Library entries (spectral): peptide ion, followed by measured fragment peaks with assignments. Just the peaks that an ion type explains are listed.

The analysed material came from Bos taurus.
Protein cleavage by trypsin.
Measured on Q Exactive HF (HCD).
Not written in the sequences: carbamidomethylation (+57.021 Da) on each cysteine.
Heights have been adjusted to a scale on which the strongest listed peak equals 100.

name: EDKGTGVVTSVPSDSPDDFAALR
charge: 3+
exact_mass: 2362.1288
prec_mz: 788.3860
mz_values: [1290.591, 1106.507, 175.119, 904.449, 991.468, 645.803, 687.322, 778.878, 956.463, 790.382, 1193.552, 577.344, 974.472, 768.400, 387.148, 435.224, 452.730, 120.080, 669.319, 692.364, 967.473, 1272.561, 300.118]
intensity_values: [100, 43, 41, 40, 35, 33, 23, 22, 21, 18, 18, 16, 16, 14, 14, 13, 13, 11, 11, 10, 10, 9, 9]
ann: ["y12", "y10", "y1", "y8", "y9", "y12++", "b7", "b16++", "b10-H2O", "y7-NH3", "y11", "y5", "b10", "b8-H2O", "int PSDS", "b9-H2O++", "y8++", "Imm-F", "b7-H2O", "y6", "y19++", "y12-H2O", "int PSD"]
Reliability: 99%

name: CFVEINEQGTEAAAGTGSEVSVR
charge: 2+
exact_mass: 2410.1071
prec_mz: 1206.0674
mz_values: [536.214, 1391.668, 308.106, 1762.832, 407.174, 891.447, 1104.561, 962.491, 1033.522, 280.111, 1519.715, 460.280, 175.118, 1648.771, 1233.610, 733.384, 361.220, 1334.651, 1875.873, 379.180, 1502.703, 2004.963, 649.293, 763.343, 929.464, 518.205, 1373.662, 1630.735, 229.120, 1197.559, 745.329, 873.393, 372.151, 621.309]
intensity_values: [100, 96, 96, 96, 86, 72, 72, 66, 64, 60, 55, 46, 41, 38, 37, 36, 35, 26, 22, 20, 18, 17, 13, 13, 11, 11, 10, 10, 10, 9, 9, 9, 9, 8]
ann: ["b4", "y15", "b2", "y18", "b3", "y9", "y12", "y10", "y11", "a2", "y16", "y4", "y1", "y17", "y13", "y7", "y3", "y14", "y19", "a3", "y16-NH3", "y20", "b5", "b6", "y19-H2O++", "b4-H2O", "y15-H2O", "y17-H2O", "int VE", "prec-NH3++", "b6-H2O", "y18-NH3++", "int NEQ", "a5"]
Reliability: 99%

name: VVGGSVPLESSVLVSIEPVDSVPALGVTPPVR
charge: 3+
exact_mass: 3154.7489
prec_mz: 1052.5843
mz_values: [1006.602, 1503.850, 468.290, 312.155, 725.429, 1307.710, 1192.713, 1632.912, 569.344, 499.288, 169.133, 400.222, 438.271, 169.097, 197.128, 481.276, 282.180, 595.308, 399.186, 173.128, 340.187, 1093.589, 1111.596, 201.123, 503.806, 382.212, 175.119, 498.253, 171.149, 355.196, 199.143, 183.148, 451.270, 994.525, 1105.666, 211.144, 1634.874, 1206.670, 427.219, 1224.677, 1012.544, 1107.624, 1305.724, 1392.752]
intensity_values: [100, 38, 22, 16, 16, 13, 10, 9, 9, 9, 9, 8, 8, 8, 8, 8, 8, 7, 7, 7, 6, 6, 6, 6, 6, 6, 6, 6, 6, 5, 5, 5, 5, 5, 4, 4, 4, 4, 4, 4, 4, 4, 4, 4]
ann: ["y10", "y15", "y4", "int PVD", "y7", "y13", "y12", "y16", "y5", "b6", "int VP-CO", "b5", "int PALGV", "int PA", "int VP", "b6-H2O", "int PAL", "int PVDSVP", "int PVDS", "int SI-CO", "int PLE", "b12-H2O", "b12", "int SI", "y10++", "b5-H2O", "y1", "int PVDSV", "a2", "int SVPA", "b2", "int PL-CO", "y4-NH3", "b11-H2O", "y11", "int PL", "b17-H2O", "b13-H2O", "int PLES", "b13", "b11", "y22-NH3++", "b14-H2O", "b15-H2O"]
Reliability: 99%

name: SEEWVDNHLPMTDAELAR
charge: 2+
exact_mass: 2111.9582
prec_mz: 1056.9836
mz_values: [1003.484, 1116.562, 997.398, 1110.480, 559.317, 1482.694, 1253.629, 1048.477, 346.124, 175.119, 532.200, 969.408, 1367.672, 217.081, 1082.484, 159.092, 1093.457, 791.373, 884.425, 359.237, 631.270, 980.377, 775.395, 1581.786, 110.071, 948.952, 1047.985, 674.342, 367.133, 979.394, 252.109, 189.087, 246.157, 684.340, 1465.666, 1350.633, 875.918, 504.207, 985.482, 906.427, 1554.644, 746.294, 229.129, 316.127, 251.152, 445.176, 1092.473, 1767.870, 860.347]
intensity_values: [100, 25, 18, 18, 16, 14, 12, 12, 12, 11, 9, 9, 8, 7, 7, 6, 5, 5, 4, 4, 4, 4, 4, 4, 4, 3, 3, 3, 3, 3, 3, 3, 3, 3, 2, 2, 2, 2, 2, 2, 2, 2, 2, 2, 2, 2, 2, 2, 2]
ann: ["y9", "y10", "b8", "b9", "y5", "y13", "y11", "prec-NH3++", "b3", "y1", "b4", "a8", "y12", "b2", "a9", "Imm-W", "b9-NH3", "y14++", "y15++", "y3", "b5", "b8-NH3", "y7", "y14", "Imm-H", "y16++", "prec-H2O++", "y6", "int DNH", "b8-H2O", "int NH", "a2", "y2", "y12++", "y13-NH3", "y12-NH3", "y15-NH3++", "a4", "y9-H2O", "y8", "b13", "b6", "y2-NH3", "int EW", "int HL", "int PMTD", "b9-H2O", "y15", "b7"]
Reliability: 99%

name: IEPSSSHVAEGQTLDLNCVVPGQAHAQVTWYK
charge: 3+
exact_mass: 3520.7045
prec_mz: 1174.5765
mz_values: [1385.692, 693.351, 1484.758, 243.134, 776.365, 215.139, 837.413, 1551.725, 1032.511, 1037.483, 895.463, 310.173, 597.300, 1103.544, 1222.575, 908.445, 1288.638, 889.922, 1076.521, 742.880, 738.335, 1664.781, 374.147, 147.112, 283.140, 710.344, 595.281, 824.427, 1367.686, 1094.504, 872.430, 2137.043, 1214.585, 1583.810, 1436.717, 1778.834, 1060.511, 1323.599, 1343.174, 496.253, 260.106, 1305.603, 275.082, 653.305]
intensity_values: [100, 45, 20, 15, 11, 11, 10, 10, 9, 9, 8, 8, 8, 8, 8, 8, 7, 7, 7, 7, 7, 6, 5, 5, 5, 5, 5, 5, 5, 5, 5, 5, 4, 4, 4, 4, 4, 4, 4, 4, 4, 3, 3, 3]
ann: ["y12", "y12++", "y13", "b2", "b15++", "a2", "b8", "b15", "y8", "b10", "y7", "y2", "y4", "y9", "b12", "b9", "y11", "b17++", "b11-H2O", "y13++", "b7", "b16", "int NCV", "y1", "int PGQ", "b14-NH3++", "int PSSSHV", "y6", "y12-H2O", "b11", "y15++", "b20", "y21++", "y14", "b14", "b17", "b20-NH3++", "b13", "y24++", "y3", "int CV", "b13-H2O", "int NC", "b13-H2O++"]
Reliability: 99%